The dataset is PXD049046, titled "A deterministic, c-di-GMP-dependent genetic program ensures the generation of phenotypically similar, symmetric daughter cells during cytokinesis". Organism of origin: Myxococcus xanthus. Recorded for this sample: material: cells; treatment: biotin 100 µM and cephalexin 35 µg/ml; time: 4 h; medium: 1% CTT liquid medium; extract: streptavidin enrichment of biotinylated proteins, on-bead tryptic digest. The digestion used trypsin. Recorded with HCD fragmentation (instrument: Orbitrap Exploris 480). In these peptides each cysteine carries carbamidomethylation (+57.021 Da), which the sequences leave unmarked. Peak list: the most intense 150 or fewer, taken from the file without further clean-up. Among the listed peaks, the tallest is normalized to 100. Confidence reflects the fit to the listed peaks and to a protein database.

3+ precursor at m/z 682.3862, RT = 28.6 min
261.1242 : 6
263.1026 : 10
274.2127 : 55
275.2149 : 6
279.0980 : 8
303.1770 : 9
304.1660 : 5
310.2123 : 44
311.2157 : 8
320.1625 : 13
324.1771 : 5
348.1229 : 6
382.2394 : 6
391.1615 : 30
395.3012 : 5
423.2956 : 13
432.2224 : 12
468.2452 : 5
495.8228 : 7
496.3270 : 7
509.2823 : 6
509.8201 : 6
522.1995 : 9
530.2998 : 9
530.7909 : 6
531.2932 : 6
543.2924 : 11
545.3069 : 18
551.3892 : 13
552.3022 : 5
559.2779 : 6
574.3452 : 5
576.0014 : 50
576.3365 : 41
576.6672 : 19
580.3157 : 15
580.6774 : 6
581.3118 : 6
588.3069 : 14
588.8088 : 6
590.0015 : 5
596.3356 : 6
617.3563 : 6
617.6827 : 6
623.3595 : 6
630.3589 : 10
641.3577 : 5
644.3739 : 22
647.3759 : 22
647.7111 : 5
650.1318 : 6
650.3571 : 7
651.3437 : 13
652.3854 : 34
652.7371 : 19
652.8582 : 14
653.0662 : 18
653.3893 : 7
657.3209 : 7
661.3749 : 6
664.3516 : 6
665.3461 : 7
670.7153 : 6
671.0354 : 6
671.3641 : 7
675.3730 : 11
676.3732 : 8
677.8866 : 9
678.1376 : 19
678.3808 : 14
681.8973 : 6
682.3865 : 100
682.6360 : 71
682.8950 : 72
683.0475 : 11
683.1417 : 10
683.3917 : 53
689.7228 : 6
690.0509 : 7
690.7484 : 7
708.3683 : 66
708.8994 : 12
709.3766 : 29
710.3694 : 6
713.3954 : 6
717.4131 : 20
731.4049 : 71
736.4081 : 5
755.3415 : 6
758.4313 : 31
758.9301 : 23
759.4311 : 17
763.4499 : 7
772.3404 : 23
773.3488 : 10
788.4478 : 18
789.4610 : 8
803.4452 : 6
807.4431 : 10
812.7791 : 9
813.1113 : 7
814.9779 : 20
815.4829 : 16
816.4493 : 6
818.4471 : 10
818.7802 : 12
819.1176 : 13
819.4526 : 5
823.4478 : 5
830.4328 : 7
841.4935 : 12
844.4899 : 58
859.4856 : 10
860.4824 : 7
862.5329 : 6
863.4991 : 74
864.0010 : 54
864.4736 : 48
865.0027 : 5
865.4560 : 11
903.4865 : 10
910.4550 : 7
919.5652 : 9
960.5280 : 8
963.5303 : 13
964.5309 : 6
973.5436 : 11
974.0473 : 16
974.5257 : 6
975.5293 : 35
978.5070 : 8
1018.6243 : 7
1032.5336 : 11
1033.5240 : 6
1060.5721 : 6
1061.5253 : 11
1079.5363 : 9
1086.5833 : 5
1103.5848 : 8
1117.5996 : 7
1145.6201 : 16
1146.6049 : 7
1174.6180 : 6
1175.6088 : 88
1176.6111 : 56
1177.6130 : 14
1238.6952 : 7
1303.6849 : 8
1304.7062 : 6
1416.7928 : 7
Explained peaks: 310.21 -> int. PLV, 311.22 -> int. PLV+i, 320.16 -> b3, 423.30 -> int. PLVL, 468.25 -> int. PDVGV, 509.28 -> y4, 530.30 -> b5, 576.00 -> y17^3, 576.34 -> y17^3+i, 576.67 -> y17^3+2i, 580.32 -> y5, 588.31 -> y12^2, 588.81 -> y12^2+i, 630.36 -> y18^3, 651.34 -> y6, 682.39 -> prec^3, 708.37 -> y7, 708.90 -> y14^2, 709.38 -> y7+i, 758.43 -> y15^2, 758.93 -> y15^2+i, 759.43 -> y15^2+2i, 807.44 -> y8, 814.98 -> y16^2, 815.48 -> y16^2+i, 863.50 -> y17^2, 864.00 -> y17^2+i, 864.47 -> y9, 963.53 -> y10, 964.53 -> y10+i, 973.54 -> y19^2, 974.05 -> y19^2+i, 1061.53 -> y11-NH3, 1175.61 -> y12, 1176.61 -> y12+i, 1177.61 -> y12+2i, 1303.68 -> y13, 1416.79 -> y14
Top candidate: VGYPLVLKPDVGVGAANTFK
Match confidence: confident, 99%
Mods: none
Formula: C96H153N23O26
Calculated mass: 2044.1357 Da
Mass error: +0.5 ppm
Bond coverage: 15 of 19